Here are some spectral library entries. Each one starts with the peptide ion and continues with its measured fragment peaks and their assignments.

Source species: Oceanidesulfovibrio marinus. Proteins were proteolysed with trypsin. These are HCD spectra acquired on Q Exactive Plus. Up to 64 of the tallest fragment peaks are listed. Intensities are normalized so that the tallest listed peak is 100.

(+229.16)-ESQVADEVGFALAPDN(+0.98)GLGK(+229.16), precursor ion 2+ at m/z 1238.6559
137.623 ... 3
137.630 ... 2
137.679 ... 2
137.686 ... 2
230.170 ... 18 [intact tag]
248.180 ... 2
331.216 ... 2 [a1]
359.212 ... 9 [b1]
376.275 ... 14 [y1]
433.296 ... 13 [y2]
445.259 ... 4
446.241 ... 4 [b2]
546.308 ... 2 [a3]
546.379 ... 3 [y3]
558.344 ... 2
560.360 ... 23
574.303 ... 13 [b3]
602.399 ... 2
603.402 ... 100 [y4]
645.374 ... 3 [a4]
672.431 ... 3
673.371 ... 23 [b4]
688.419 ... 2
689.421 ... 2
718.429 ... 35 [y5]
744.409 ... 9 [b5]
789.464 ... 4
790.469 ... 5
833.456 ... 2 [y6]
837.436 ... 2
859.435 ... 26 [b6]
889.540 ... 2
912.496 ... 3 [y7-H2O]
930.509 ... 43 [y7]
988.477 ... 14 [b7]
1001.546 ... 18 [y8]
1052.508 ... 5
1053.511 ... 5
1059.550 ... 2 [y19 2+]
1087.546 ... 19 [b8]
1114.631 ... 8 [y9]
1144.569 ... 7 [b9]
1185.669 ... 7 [y10]
1216.635 ... 2
1229.640 ... 9 [parent-H2O 2+]
1263.639 ... 2 [a10]
1291.632 ... 11 [b10]
1332.732 ... 2 [y11]
1362.674 ... 12 [b11]
1389.757 ... 9 [y12]
1402.654 ... 2
1423.757 ... 2
1424.762 ... 2
1475.757 ... 15 [b12]
1488.821 ... 3 [y13]
1546.795 ... 20 [b13]
1617.870 ... 4 [y14]
1687.810 ... 2
1732.902 ... 2 [y15]
1758.875 ... 6 [b15]
1803.924 ... 5 [y16]
1873.898 ... 12 [b16]
1916.911 ... 3
2318.151 ... 2
Estimated probability: 99%